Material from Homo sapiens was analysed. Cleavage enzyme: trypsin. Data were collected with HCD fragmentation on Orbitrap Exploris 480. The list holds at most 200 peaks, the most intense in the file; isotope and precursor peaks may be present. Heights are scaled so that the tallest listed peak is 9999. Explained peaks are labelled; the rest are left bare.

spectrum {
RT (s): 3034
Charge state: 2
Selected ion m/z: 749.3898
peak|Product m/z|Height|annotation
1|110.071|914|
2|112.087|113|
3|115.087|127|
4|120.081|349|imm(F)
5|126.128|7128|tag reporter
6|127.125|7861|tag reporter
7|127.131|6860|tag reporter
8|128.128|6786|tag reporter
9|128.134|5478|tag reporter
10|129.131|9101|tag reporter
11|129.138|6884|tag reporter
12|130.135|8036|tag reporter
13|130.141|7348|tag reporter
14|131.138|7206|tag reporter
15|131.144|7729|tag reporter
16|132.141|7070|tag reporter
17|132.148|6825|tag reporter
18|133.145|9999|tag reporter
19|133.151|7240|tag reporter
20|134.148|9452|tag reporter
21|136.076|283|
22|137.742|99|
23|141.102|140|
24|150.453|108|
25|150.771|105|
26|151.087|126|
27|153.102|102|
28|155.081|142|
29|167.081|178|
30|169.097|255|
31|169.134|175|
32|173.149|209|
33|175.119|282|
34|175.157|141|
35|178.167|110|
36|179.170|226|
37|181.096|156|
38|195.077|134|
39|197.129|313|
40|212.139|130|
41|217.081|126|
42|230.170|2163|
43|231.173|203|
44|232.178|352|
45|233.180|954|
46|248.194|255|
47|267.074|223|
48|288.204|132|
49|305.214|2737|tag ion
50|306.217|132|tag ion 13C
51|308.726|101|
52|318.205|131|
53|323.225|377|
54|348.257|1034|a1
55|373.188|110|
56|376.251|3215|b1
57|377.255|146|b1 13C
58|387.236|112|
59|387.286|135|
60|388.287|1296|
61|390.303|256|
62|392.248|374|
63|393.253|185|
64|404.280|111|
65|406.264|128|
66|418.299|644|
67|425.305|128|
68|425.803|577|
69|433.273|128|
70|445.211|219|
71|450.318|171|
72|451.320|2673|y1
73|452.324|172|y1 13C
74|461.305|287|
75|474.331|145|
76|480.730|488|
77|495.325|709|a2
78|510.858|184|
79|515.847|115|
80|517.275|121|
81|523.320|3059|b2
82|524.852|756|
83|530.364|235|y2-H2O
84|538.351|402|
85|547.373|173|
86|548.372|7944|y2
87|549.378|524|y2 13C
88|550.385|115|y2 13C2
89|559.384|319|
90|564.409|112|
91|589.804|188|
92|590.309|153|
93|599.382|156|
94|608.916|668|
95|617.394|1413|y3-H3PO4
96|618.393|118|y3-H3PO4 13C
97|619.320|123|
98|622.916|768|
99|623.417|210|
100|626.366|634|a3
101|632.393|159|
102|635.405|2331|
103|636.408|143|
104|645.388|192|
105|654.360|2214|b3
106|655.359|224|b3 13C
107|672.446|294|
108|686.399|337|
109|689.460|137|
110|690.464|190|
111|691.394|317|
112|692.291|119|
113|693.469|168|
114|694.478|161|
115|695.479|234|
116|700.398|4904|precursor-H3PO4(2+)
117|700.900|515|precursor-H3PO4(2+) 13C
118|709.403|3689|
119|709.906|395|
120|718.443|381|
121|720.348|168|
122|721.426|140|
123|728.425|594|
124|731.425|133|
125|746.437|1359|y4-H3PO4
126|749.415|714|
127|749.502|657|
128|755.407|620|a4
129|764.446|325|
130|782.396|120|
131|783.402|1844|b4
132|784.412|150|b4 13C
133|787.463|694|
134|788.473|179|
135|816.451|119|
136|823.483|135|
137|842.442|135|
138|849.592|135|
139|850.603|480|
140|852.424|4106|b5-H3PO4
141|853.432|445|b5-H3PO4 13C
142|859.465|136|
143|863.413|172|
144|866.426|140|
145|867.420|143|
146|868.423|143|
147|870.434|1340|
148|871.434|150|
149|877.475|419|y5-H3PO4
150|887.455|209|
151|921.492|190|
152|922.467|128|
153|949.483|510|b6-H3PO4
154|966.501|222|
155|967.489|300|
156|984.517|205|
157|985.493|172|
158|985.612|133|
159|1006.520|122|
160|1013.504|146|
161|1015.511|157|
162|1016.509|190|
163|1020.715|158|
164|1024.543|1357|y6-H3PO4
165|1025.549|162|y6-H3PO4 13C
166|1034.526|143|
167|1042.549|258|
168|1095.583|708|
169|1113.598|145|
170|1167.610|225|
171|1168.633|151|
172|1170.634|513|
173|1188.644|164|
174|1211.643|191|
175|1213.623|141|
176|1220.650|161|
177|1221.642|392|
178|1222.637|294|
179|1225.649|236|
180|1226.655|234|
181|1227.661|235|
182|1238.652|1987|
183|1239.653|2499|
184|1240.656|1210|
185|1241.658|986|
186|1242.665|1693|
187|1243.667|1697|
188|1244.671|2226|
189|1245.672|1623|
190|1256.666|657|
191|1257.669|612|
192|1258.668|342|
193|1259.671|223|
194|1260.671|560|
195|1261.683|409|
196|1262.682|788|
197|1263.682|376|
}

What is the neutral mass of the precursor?
Take the m/z, subtract 1.00728, multiply what remains by 2, and you get 1496.765 Da.

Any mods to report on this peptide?
Yes; a TMTpro tag on the N-terminus, phosphorylation on S5 and a TMTpro tag on K7.

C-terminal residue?
K, lysine.

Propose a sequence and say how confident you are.
#1 (tmtpro)-AFMES(ph)PK(tmtpro) (0.99)

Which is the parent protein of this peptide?
Proliferation marker protein Ki-67 (MKI67, P46013), residues 1675 to 1681.

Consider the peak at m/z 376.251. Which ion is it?
At m/z 376.251: b1, corresponding to the first residue (A), charge 1+.

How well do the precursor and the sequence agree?
Taking 749.3871 as the calculated m/z, the error equals +3.7 ppm.